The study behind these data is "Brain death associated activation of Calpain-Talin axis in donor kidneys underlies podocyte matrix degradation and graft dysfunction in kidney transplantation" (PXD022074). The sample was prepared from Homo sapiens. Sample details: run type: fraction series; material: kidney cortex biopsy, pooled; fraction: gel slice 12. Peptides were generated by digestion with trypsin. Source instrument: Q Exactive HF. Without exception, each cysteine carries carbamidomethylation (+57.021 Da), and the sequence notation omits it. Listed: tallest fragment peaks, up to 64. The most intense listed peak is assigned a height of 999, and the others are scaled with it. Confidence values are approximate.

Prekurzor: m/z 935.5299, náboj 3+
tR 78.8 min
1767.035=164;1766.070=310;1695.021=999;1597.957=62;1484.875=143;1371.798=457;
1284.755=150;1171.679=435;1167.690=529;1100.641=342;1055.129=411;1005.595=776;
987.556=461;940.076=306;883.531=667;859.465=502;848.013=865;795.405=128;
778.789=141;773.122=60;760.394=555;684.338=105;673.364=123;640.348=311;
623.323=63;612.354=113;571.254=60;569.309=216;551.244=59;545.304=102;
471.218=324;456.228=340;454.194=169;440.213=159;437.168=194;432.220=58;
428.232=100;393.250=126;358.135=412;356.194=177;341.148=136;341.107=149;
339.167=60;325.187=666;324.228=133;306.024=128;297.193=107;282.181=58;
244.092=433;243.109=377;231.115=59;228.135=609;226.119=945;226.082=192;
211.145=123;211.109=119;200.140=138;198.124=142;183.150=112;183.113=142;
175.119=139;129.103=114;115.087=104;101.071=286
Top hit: INQDPQVMLAPLISIALKVSQLQER
ID confidence: 99%
Calculated monoisotopic mass: 2803.5630 Da; Error: +1.7 ppm; Cleavages seen: 21 of 24; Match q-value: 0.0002; Residues whose order the peaks leave open: I1-N2, P5-Q6, Q23-E24
Annotated peaks: 101.071 is immonium Q; 175.119 is y1; 183.150 is int. PL-CO; 198.124 is int. PQ-CO; 200.140 is a2; 211.109 is b2-NH3; 211.145 is int. PL; 226.119 is int. PQ; 228.135 is b2; 231.115 is int. VM; 243.109 is int. NQ; 244.092 is int. QD; 282.181 is int. LAP; 324.228 is int. PLI; 325.187 is int. PQV; 339.167 is b3-NH3; 341.148 is int. QDP; 356.194 is b3; 358.135 is int. NQD; 432.220 is y3; 440.213 is int. DPQV; 454.194 is b4-NH3; 456.228 is int. PQVM; 471.218 is b4; 545.304 is y4; 551.244 is b5-NH3; 569.309 is int. PQVML; 640.348 is int. PQVMLA; 673.364 is y5; 760.394 is y6; 795.405 is b7; 848.013 is y15 2+; 859.465 is y7; 883.531 is y16 2+; 940.076 is y17 2+; 987.556 is y8; 1005.595 is y18 2+; 1055.129 is y19 2+; 1100.641 is y9; 1167.690 is y21 2+; 1171.679 is y10; 1284.755 is y11; 1371.798 is y12; 1484.875 is y13; 1597.957 is y14; 1695.021 is y15; 1766.070 is y16